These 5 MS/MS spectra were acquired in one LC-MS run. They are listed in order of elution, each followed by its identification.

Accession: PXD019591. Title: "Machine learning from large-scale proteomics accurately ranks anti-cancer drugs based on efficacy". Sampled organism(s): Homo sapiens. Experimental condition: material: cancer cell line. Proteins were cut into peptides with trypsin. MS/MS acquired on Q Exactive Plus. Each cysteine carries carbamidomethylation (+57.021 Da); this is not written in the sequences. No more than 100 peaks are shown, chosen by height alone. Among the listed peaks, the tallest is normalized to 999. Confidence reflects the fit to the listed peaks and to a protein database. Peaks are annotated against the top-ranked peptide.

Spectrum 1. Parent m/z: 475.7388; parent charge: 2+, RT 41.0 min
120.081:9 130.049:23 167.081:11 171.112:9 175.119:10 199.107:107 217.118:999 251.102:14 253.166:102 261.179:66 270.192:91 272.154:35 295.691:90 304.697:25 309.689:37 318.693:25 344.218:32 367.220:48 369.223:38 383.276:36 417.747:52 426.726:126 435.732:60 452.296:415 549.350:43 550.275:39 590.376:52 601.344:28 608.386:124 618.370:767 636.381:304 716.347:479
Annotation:
mz,ion
217.118,y2 +PT
270.192,b2 +LR
383.276,b3 +L
550.275,b4 +S(ph)
199.107,y2-H2O
253.166,b2-NH3
452.296,b4-H3PO4
549.350,b5-H3PO4
636.381,b6-H3PO4
716.347,b6-H2O
318.693,b6-H3PO4++
367.220,b7-H3PO4++
Top hit: LRLS(ph)PSPT (prob. 99%)

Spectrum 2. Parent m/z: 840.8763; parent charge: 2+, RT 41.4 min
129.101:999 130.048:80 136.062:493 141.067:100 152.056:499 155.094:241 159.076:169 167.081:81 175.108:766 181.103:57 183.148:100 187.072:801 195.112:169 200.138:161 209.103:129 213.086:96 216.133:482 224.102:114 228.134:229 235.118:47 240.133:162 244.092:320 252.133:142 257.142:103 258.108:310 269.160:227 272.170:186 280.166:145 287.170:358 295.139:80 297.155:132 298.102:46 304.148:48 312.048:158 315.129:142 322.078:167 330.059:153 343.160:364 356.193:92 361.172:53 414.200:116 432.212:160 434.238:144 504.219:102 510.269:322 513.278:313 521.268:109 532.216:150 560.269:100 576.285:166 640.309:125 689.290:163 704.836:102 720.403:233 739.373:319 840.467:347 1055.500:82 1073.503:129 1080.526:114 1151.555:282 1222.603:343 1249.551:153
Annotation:
mz,ion
175.108,y2 +GV
304.148,y3 +E
361.172,y4 +G
432.212,y5 +A
560.269,y7 +GA
1073.503,y12
216.133,b2 +SK
287.170,b3 +A
1249.551,b13
343.160,y4-H2O
414.200,y5-H2O
1055.500,y12-H2O
269.160,b3-H2O
510.269,b6-H3PO4
720.403,b8-H3PO4
1080.526,b12-H3PO4
1151.555,b13-H3PO4
576.285,b13-H3PO4++
1222.603,b14-H3PO4
640.309,b15-H3PO4++
704.836,b16-H3PO4++
244.092,int GEG
258.108,int EGA
315.129,int AGEG
322.078,int PGS(ph)
532.216,int PGS(ph)PL
Top hit: SKAPGS(ph)PLSSEGAAGEGV (prob. 90%); or SKAPGSPLS(ph)SEGAAGEGV (prob. 5%)
Localization is not certain.

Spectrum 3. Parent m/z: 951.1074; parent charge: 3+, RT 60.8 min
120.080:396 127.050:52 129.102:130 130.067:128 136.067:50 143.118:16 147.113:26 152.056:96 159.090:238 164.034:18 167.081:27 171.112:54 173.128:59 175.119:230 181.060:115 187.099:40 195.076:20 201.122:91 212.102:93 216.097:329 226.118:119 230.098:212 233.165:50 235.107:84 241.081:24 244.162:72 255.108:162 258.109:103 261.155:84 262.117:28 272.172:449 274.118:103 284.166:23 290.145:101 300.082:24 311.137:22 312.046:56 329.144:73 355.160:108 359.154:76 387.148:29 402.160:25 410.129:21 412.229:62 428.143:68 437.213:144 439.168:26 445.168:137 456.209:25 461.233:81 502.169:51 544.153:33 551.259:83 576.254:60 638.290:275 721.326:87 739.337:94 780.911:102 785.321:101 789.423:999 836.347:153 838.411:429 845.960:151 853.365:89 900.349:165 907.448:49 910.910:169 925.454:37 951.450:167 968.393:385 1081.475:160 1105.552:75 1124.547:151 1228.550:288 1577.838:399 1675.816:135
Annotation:
mz,ion
175.119,y1 +R
272.172,y2 +P
439.168,y3 +S(ph)
1675.816,y14
838.411,y14++
216.097,b2 +SQ
445.168,b4 +ND
412.229,y4-H3PO4
1577.838,y14-H3PO4
789.423,y14-H3PO4++
845.960,y15-H3PO4++
1105.552,y19-H3PO4++
428.143,b4-NH3
226.118,int PQ
258.109,int QE
274.118,int SW
329.144,int NDV
355.160,int PQE
359.154,int QET
456.209,int PQET
159.090,Imm-W
Top hit: SQNDVDMSWIPQETLNQINKAS(ph)PR (prob. 90%)

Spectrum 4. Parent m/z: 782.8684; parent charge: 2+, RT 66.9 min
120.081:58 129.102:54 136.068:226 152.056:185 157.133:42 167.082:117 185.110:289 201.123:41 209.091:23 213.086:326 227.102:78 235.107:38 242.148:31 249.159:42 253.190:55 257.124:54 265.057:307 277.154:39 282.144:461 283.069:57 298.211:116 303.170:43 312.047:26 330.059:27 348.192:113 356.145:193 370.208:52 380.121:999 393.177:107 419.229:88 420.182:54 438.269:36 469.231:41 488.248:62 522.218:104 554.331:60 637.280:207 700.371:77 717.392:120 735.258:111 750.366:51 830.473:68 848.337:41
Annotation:
mz,ion
283.069,y2 +S(ph)P
380.121,y3 +P
735.258,y6 +PEE
848.337,y7 +L
298.211,b3 +LAL
717.392,b7
830.473,b8 +L
265.057,y2-H2O
282.144,y3-H3PO4
637.280,y6-H3PO4
750.366,y7-H3PO4
700.371,b7-NH3
157.133,a2
209.091,int PE-H2O
227.102,int PE
235.107,int YA
242.148,int QL
249.159,int LY-CO
257.124,int AGQ
277.154,int LY
348.192,int ALY
356.145,int PEE
370.208,int AGQL
419.229,int ALYA
469.231,int LPEE
Top hit: LALYAGQLPEEPS(ph)P (prob. 85%)

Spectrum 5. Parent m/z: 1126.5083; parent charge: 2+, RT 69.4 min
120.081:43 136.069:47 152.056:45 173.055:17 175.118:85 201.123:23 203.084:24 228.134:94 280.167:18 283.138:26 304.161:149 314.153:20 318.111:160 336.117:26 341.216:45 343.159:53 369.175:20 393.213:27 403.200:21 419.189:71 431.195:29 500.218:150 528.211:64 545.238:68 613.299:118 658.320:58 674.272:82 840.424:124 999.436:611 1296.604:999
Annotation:
mz,ion
175.118,y1 +R
304.161,y2 +E
419.189,y3 +D
203.084,b2 +MA
318.111,b3 +D
431.195,b4 +L
545.238,b5 +N
658.320,b6 +L
674.272,y6-H3PO4
999.436,y9-H3PO4
1296.604,y12-H3PO4
528.211,b5-NH3
840.424,b8-H2O
403.200,a4
201.123,int LS
228.134,int LN
341.216,int LNL
343.159,int DLN
Top hit: MADLNLSLPSIPEVAS(ph)DDER (prob. 98%)